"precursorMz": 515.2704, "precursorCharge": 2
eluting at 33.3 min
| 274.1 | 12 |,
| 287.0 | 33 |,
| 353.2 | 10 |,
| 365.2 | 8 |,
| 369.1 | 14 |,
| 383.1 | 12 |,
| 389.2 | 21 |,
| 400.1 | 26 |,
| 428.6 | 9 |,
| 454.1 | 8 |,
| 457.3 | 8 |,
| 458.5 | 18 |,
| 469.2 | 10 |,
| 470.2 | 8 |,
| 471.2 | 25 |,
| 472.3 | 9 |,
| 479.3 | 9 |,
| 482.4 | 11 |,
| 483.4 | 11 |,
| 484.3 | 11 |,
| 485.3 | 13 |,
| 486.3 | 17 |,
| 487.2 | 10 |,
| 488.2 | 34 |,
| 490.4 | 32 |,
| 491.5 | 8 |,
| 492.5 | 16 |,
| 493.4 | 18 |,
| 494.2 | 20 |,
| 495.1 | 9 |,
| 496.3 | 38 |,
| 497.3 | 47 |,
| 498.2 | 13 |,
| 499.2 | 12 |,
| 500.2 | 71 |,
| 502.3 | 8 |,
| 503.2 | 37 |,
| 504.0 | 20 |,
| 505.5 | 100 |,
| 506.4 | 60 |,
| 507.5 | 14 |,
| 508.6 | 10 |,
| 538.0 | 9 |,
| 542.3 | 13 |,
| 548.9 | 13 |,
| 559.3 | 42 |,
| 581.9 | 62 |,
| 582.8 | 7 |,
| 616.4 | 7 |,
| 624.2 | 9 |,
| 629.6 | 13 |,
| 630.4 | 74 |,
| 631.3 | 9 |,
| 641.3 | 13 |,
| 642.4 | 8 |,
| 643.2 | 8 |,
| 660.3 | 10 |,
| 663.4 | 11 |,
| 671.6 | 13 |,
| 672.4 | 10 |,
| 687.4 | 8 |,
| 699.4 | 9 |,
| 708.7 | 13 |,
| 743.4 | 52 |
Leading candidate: [+57.0215]-NDLAAVDVR
Reliability: 0.45
Competing matches: ND[+57.0215]LAAVDVR [0.25]
The peaks do not settle the modification site.
What each peak is (first sequence):
y2	274.1
y3	389.2
y4	488.2
y5	559.3
y6	630.4
y7	743.4
b2	287.0
b3	400.1
b4	471.2
b6	641.3
b3-NH3	383.1
b6-NH3	624.2
b5 or y5-NH3	542.3
b4 iso1	472.3
y6 iso1	631.3

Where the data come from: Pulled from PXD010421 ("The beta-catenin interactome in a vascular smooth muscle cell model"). The sample was taken from Rattus norvegicus. Experimental condition: strain: A10 (ATCC CRL-1476); material: aortic vascular smooth muscle cells; medium: high glucose DMEM with 10% fetal bovine serum; treatment: rabbit serum control pull-down; extract: immunoprecipitate eluate. Digested with trypsin. MS/MS on LTQ Orbitrap Elite, fragmentation by CID. Fragments were measured at unit resolution, so match them within 0.5 m/z.